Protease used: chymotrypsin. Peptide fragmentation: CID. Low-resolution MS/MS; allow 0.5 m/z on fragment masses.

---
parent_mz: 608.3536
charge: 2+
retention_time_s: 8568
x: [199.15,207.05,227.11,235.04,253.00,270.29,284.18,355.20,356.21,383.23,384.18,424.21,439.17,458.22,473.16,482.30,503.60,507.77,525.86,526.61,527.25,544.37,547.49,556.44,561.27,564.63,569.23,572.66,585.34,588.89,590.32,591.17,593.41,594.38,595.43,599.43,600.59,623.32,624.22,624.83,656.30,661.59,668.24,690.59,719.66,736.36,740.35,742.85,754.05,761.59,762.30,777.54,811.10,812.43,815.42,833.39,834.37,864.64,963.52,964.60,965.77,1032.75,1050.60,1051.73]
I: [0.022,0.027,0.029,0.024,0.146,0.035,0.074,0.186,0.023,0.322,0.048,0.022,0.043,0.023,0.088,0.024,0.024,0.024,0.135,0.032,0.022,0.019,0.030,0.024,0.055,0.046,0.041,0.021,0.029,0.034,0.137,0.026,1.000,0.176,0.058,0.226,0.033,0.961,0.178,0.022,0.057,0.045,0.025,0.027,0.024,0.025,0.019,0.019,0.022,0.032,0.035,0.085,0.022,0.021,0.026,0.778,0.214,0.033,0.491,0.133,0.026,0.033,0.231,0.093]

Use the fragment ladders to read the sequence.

Precursor m/z 608.3536 at 2+ works out to 1214.693 Da neutral mass.

y ions, from the C-terminus, starting at water plus a proton (19.018):
y2 253.00: +233.98 = perhaps A + Y, or F + S, or H + P, or M(+15.99) + S (order unknown)
y? 439.17: +186.17 = perhaps W, or A + D, or E + G, or S + V (order unknown)
y? 623.32: +184.15 = perhaps A + L/I, or P + S (order unknown)
y? 736.36: +113.04 = L/I
y? 833.39: +97.03 = P
End of the y ladder to MH+: 382.31 = a gap of unknown composition

Starting from a proton (1.007), the b series reads from the N-terminus:
b2 227.11: +226.10 = perhaps E + P, or L/I + L/I (order unknown)
b3 284.18: +57.07 = G
b4 383.23: +99.05 = V
b6 593.41: +210.18 = perhaps L/I + P (order unknown)
b8 777.54: +184.13 = perhaps A + L/I, or P + S (order unknown)
b9 864.64: +87.10 = S
b10 963.52: +98.88 = V
b11 1050.60: +87.08 = S
From: last b ion; to: whole peptide (MH+ - H2O); difference: 147.09 = F

The steps fix (226.10 Da)GVPL(184.13 Da)SVSF, where a mass stands for residues that they leave open. Each L may be isoleucine.

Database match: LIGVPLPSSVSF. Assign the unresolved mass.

The gap of 226.10 is LI, calculated 226.168.
The gap of 184.13 is PS, calculated 184.085.
Calculated mass 1214.691 Da; observed 1214.693 Da.

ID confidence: high, 99%
Explained peaks:
| m/z | ion |
|---|---|
| 199.15 | a2 |
| 227.11 | b2 |
| 235.04 | y2-H2O |
| 253.00 | y2 |
| 284.18 | b3 |
| 355.20 | a4 |
| 383.23 | b4 |
| 384.18 | b4 isotope |
| 439.17 | y4 |
| 593.41 | b6 |
| 594.38 | b6 isotope |
| 599.43 | prec-H2O 2+ |
| 623.32 | y6 |
| 624.22 | y6 isotope |
| 736.36 | y7 |
| 777.54 | b8 |
| 815.42 | y8-H2O |
| 833.39 | y8 |
| 834.37 | y8 isotope |
| 864.64 | b9 |
| 963.52 | b10 |
| 964.60 | b10 isotope |
| 1050.60 | b11 |
| 1051.73 | b11 isotope |